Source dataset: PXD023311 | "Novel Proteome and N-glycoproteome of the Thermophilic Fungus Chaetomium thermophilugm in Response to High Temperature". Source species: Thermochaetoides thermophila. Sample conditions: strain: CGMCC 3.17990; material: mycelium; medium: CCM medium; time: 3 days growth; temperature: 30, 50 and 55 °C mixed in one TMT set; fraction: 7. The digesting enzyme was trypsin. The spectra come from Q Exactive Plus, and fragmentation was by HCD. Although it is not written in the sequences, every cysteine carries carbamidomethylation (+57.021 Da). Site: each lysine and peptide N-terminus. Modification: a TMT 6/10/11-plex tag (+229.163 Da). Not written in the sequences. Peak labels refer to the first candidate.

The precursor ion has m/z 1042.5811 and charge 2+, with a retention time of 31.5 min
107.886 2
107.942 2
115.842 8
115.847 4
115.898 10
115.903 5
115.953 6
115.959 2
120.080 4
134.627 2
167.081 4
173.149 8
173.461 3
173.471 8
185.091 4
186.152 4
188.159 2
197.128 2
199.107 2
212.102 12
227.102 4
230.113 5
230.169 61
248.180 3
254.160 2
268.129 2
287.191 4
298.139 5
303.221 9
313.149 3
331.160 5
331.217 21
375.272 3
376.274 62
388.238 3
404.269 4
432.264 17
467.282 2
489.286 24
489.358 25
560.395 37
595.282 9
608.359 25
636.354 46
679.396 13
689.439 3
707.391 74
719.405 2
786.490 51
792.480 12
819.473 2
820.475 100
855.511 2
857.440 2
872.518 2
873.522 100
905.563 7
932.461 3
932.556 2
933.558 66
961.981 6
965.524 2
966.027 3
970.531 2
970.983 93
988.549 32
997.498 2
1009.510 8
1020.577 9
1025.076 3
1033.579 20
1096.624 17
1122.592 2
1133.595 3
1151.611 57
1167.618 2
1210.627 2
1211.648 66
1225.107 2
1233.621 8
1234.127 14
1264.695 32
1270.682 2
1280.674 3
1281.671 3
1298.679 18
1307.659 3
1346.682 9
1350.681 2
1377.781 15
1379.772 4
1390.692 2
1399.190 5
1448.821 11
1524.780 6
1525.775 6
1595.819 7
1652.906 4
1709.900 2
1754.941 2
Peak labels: y(1) +K at 376.274, y(2) +L at 489.358, y(3) +A at 560.395, y(4) +E at 689.439, y(5) +P at 786.490, y(6) +S at 873.522, y(7) +D at 988.549, y(8) +Y at 1151.611, y(9) +I at 1264.695, y(10) +L at 1377.781, y(11) +A at 1448.821, y(13) +GF at 1652.906, b(1) +T at 331.217, b(2) +T at 432.264, b(3) +G at 489.286, b(4) +F at 636.354, b(5) +A at 707.391, b(6) +L at 820.475, b(7) +I at 933.558, b(8) +Y at 1096.624, b(9) +D at 1211.648, b(10) +S at 1298.679, b(12) +PE at 1524.780, b(13) +A at 1595.819, y(6)-H2O at 855.511, y(7)-H2O at 970.531, y(8)-H2O at 1133.595, b(10)-H2O at 1280.674, a(1) at 303.221, a(2) at 404.269, a(4) at 608.359, a(5) at 679.396, a(6) at 792.480, a(7) at 905.563, a(10) at 1270.682, precursor-H2O++ at 1033.579, internal SP-H2O at 167.081, internal SP at 185.091, internal PE-CO at 199.107, internal PE at 227.102, internal PEA at 298.139, imm(F) at 120.080, tag ion at 230.169, b(10)-H2O M+1 at 1281.671, b(12) M+1 at 1525.775
Interpretation: TTGFALIYDSPEALK
Chance of being right: 0.99
Calculated mass: 2083.1607 Da | Mass error: -6.3 ppm | Intensity explained: 77% | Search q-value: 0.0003 | Protein match: Small ribosomal subunit protein eS24 (CTHT_0041970.2, P0CU28) | Species: Chaetomium thermophilum | Precursor neutral mass: 2083.148 Da | Order not fixed by the main ion series: none